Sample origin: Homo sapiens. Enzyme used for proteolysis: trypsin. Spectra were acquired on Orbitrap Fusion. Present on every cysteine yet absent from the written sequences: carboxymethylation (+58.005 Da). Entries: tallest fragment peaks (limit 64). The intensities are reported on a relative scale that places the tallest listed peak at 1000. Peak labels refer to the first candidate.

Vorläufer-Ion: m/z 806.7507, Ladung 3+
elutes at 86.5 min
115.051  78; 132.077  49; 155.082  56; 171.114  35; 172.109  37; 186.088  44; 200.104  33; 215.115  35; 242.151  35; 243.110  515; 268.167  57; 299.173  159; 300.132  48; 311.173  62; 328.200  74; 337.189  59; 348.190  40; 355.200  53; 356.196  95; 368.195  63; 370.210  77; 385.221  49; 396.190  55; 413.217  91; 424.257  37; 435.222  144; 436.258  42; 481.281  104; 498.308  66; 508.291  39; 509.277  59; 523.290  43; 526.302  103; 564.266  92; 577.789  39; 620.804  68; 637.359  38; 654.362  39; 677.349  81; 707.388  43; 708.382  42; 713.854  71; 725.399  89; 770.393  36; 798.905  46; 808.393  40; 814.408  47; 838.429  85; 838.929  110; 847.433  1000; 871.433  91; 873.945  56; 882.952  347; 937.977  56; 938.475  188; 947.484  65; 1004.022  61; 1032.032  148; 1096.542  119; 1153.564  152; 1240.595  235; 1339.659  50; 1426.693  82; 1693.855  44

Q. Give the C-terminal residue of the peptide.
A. Lysine (K)

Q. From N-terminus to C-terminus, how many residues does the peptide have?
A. Number of residues: 26.

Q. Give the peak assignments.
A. 115.05 b2 | 155.08 PG internal | 171.11 IG internal | 172.11 QA-CO internal | 186.09 GQ internal | 200.10 QA internal | 215.12 a3 | 242.15 QI internal | 243.11 b3 | 268.17 PGL internal | 299.17 GQI internal | 328.20 a4 | 348.19 y4 | 355.20 PGLS internal | 356.20 b4 | 370.21 GLQA internal | 385.22 a5 | 396.19 b5-NH3 | 413.22 b5 | 435.22 y5 | 498.31 a6 | 508.29 b6-H2O | 509.28 b6-NH3 | 526.30 b6 | 564.27 y6 | 620.80 y13²⁺ | 654.36 b7 | 677.35 y7 | 707.39 b8-H2O | 713.85 y15²⁺ | 725.40 b8 | 770.39 y16²⁺ | 798.91 y17²⁺ | 814.41 y8 | 838.43 y18-H2O²⁺ | 838.93 y18-NH3²⁺ | 847.43 y18²⁺ | 871.43 y9 | 873.95 y19-H2O²⁺ | 882.95 y19²⁺ | 937.98 y20-H2O²⁺ | 938.48 y20-NH3²⁺ | 1032.03 y22²⁺ | 1096.54 y11 | 1153.56 y12 | 1240.60 y13 | 1339.66 y14 | 1426.69 y15 | 1693.86 y18

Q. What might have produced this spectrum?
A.
1. GGQIGLQAPGLSVSGPQGHLESGSGK (0.99)

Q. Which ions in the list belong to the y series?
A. y4, y5, y6, y7, y8, y9, y11, y12, y13, y14, y15, y16, y17, y18, y19 and y22.